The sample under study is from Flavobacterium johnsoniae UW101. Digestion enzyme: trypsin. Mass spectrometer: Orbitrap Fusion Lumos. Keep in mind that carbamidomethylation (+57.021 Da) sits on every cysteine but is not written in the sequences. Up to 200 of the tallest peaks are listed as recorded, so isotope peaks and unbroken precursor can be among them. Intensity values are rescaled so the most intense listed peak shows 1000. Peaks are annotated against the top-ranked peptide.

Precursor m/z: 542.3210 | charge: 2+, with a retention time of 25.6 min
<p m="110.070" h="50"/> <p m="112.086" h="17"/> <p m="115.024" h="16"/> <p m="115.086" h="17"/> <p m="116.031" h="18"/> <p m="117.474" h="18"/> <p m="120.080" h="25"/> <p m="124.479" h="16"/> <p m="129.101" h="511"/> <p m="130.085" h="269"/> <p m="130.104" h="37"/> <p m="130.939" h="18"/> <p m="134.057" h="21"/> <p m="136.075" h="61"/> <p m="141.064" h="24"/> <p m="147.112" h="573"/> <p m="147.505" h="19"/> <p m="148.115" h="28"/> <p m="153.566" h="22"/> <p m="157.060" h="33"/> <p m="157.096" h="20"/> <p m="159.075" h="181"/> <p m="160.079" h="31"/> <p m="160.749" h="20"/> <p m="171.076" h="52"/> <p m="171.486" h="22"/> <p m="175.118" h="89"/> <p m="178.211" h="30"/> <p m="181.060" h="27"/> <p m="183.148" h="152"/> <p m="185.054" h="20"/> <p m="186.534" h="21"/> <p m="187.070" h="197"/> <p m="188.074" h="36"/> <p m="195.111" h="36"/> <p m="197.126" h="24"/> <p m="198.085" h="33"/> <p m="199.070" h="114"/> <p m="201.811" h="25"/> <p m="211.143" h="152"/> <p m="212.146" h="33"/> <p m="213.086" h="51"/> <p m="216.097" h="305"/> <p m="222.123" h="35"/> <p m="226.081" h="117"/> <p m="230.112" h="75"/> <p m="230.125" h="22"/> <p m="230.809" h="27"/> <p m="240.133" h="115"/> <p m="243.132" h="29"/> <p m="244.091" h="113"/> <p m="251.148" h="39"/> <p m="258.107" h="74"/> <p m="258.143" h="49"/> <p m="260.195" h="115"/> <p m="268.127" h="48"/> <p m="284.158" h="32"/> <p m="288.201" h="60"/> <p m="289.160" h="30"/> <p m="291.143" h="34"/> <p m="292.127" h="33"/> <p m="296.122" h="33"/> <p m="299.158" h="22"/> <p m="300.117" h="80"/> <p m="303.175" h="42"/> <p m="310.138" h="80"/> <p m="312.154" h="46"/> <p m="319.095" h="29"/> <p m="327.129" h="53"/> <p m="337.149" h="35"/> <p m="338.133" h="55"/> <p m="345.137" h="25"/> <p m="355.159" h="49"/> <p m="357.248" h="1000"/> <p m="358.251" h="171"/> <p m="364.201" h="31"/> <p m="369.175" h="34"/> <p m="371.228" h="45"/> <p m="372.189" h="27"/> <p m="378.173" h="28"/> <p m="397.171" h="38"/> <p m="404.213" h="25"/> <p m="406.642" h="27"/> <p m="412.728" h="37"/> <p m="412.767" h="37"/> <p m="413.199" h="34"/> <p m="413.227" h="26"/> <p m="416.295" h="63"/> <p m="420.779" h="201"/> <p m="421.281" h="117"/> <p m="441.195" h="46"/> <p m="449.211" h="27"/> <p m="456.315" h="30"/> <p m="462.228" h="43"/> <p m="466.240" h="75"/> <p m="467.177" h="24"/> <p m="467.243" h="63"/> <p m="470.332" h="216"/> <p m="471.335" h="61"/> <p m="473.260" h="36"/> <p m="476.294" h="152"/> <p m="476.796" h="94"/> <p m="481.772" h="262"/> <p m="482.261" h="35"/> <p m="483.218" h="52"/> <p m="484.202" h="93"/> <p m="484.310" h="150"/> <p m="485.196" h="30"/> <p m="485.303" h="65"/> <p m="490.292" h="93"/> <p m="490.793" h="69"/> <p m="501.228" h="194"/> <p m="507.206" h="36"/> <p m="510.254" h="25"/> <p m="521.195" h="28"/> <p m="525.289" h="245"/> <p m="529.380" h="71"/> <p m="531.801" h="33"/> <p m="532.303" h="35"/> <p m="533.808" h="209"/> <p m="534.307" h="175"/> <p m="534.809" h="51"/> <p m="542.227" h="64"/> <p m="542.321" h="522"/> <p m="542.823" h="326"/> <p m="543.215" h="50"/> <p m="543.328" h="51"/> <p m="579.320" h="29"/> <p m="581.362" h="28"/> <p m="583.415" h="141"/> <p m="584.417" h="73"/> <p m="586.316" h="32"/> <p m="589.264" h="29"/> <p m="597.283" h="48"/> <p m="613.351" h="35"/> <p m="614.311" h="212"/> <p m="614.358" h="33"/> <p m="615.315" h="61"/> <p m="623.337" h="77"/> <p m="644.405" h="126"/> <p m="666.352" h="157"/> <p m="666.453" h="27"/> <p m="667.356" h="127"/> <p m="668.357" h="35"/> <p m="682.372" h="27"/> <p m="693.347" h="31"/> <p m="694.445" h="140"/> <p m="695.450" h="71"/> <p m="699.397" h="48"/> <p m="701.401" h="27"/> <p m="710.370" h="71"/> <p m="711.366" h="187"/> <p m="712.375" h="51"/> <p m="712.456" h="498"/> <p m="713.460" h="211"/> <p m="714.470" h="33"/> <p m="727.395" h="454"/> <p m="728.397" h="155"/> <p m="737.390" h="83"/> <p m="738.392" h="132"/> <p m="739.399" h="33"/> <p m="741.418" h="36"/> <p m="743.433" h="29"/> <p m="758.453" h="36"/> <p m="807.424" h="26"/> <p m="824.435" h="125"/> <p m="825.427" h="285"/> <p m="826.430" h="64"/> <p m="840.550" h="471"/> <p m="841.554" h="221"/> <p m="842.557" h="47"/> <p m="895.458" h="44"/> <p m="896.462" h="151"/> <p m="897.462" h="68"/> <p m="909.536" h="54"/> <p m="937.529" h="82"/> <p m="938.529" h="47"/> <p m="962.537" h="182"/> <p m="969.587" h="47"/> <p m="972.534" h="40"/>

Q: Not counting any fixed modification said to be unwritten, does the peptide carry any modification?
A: No, none to report.

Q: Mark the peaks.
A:
357.248  y3
147.112  y1
542.321  parent 2+
129.101  y1-H2O
712.456  y6
840.550  y7
727.395  b6
542.823  parent 2+ 13C
216.097  a2
130.085  y1-NH3
841.554  y7 13C
470.332  y4
614.311  b5
713.460  y6 13C
533.808  parent-NH3 2+
420.779  y7 2+
501.228  b4
534.307  parent-NH3 2+ 13C
358.251  y3 13C
728.397  b6 13C
211.143  int LP
183.148  int LP-CO
476.294  y8-H2O 2+
484.310  int KEIL
583.415  y5
694.445  y6-H2O
226.081  b2-H2O
421.281  y7 2+ 13C
260.195  y2
240.133  int EK-H2O
244.091  b2
476.796  y8-H2O 2+ 13C
484.202  b4-NH3
937.529  b8
584.417  y5 13C
695.450  y6-H2O 13C
710.370  b6-NH3
485.303  y8 2+
471.335  y4 13C
615.315  b5 13C
909.536  a8
483.218  b4-H2O
534.809  parent-NH3 2+ 13C2
543.328  parent 2+ 13C2
355.159  b3-NH3
258.143  int EK
597.283  b5-NH3
699.397  a6
969.587  y8
842.557  y7 13C2
938.529  b8 13C
371.228  int KEI
412.728  b7 2+
130.104  y1-H2O 13C
212.146  int LP 13C
586.316  a5
364.201  b6 2+
243.132  int EI
148.115  y1 13C
372.189  b3
807.424  b7-NH3
413.227  b7 2+ 13C
404.213  b7-NH3 2+

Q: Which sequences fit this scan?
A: NEKEILPIK 99%

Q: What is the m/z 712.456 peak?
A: That's y6 at m/z 712.456, in other words the last 6 residues (EILPIK), charge 1+.

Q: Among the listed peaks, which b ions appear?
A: b2, b3, b4, b5, b6, b7 and b8.

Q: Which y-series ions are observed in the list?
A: y1, y2, y3, y4, y5, y6, y7 and y8.

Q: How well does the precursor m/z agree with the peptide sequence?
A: The calculated m/z is 542.3241, so the error is -5.6 ppm.